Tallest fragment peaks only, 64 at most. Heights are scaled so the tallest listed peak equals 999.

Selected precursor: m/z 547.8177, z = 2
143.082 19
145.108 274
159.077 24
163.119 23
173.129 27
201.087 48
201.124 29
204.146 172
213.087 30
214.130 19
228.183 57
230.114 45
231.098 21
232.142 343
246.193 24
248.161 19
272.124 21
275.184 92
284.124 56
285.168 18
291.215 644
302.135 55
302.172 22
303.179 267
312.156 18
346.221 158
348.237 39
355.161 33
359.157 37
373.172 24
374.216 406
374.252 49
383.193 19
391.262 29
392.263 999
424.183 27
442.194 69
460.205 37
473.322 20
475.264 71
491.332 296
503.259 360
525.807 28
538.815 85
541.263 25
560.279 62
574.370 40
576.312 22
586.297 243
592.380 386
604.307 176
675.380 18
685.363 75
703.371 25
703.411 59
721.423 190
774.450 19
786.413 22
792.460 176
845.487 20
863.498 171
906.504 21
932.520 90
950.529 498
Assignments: 291.215 (y1) | 392.263 (y2) | 491.332 (y3) | 592.380 (y4) | 721.423 (y5) | 792.460 (y6) | 863.498 (y7) | 232.142 (b1) | 303.179 (b2) | 374.216 (b3) | 503.259 (b4) | 604.307 (b5) | 703.371 (b6) | 374.252 (y2-H2O) | 473.322 (y3-H2O) | 574.370 (y4-H2O) | 703.411 (y5-H2O) | 774.450 (y6-H2O) | 845.487 (y7-H2O) | 285.168 (b2-H2O) | 586.297 (b5-H2O) | 685.363 (b6-H2O) | 786.413 (b7-H2O) | 204.146 (a1) | 275.184 (a2) | 346.221 (a3) | 475.264 (a4) | 576.312 (a5) | 675.380 (a6) | 538.815 (precursor-H2O(2+)) | 143.082 (int(AA)) | 173.129 (int(TV-CO)) | 201.087 (int(AE)) | 201.124 (int(TV)) | 213.087 (int(ET-H2O)) | 231.098 (int(ET)) | 272.124 (int(AAE)) | 284.124 (int(AET-H2O)) | 302.135 (int(AET)) | 302.172 (int(TVT)) | 373.172 (int(AAET)) | 145.108 (whole tag)
Matches:
* (itraq4)-SAAETVTK(itraq4) [confident, 99%]
PTMs: an iTRAQ 4-plex tag on the N-terminus and an iTRAQ 4-plex tag on K8
Formula: C41[13C]6H83N11[15N]2O16
Theoretical neutral mass: 1093.6223 Da
Precursor error: -1.3 ppm
Bonds covered: 7 of 7
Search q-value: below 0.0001
Residues whose order the peaks leave open: none

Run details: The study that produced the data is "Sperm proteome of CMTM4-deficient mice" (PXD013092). Biological source: Mus musculus. The sample: material: sperm; itraq mix: Cmtm4 knockout and wild type. The peptides come from proteins digested with trypsin. Acquired on Q Exactive.